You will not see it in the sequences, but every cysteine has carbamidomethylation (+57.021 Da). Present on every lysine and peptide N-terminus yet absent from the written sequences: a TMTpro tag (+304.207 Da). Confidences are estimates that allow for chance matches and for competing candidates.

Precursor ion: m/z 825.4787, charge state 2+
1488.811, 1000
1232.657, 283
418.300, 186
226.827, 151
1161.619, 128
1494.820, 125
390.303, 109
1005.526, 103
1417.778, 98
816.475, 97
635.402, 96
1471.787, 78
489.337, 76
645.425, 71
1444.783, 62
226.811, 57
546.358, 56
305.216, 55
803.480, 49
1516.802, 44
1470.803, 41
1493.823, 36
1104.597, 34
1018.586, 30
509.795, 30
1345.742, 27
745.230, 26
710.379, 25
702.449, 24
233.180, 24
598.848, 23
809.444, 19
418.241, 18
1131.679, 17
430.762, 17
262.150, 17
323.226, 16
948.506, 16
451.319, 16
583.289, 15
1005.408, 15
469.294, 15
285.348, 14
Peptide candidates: {"IAGVGTGGTLTGVSR": 0.99}
Mods: only the fixed ones
Chemical formula: C64[13C]7H125N19[15N]2O23
Share of listed intensity explained: 40%
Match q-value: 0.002
Measured neutral mass: 1648.943 Da
Termini: one end was not made by the enzyme
Stretches of unproven order: G7-T9, G12-V13, S14-R15
Peak annotations:
- 262.15: y2 +SR
- 418.24: y4 +GV
- 948.51: y10
- 1005.53: y11 +G
- 1104.60: y12 +V
- 1161.62: y13 +G
- 1232.66: y14 +A
- 418.30: b1 +I
- 489.34: b2 +A
- 546.36: b3 +G
- 645.43: b4 +V
- 702.45: b5 +G
- 803.48: b6 +T
- 1018.59: b9 +GGT
- 1131.68: b10 +L
- 390.30: a1
- 816.48: p-H2O(2+)
- 305.22: tag ion

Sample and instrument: Peptides were produced with trypsin as the protease. Instrument = Orbitrap Fusion Lumos.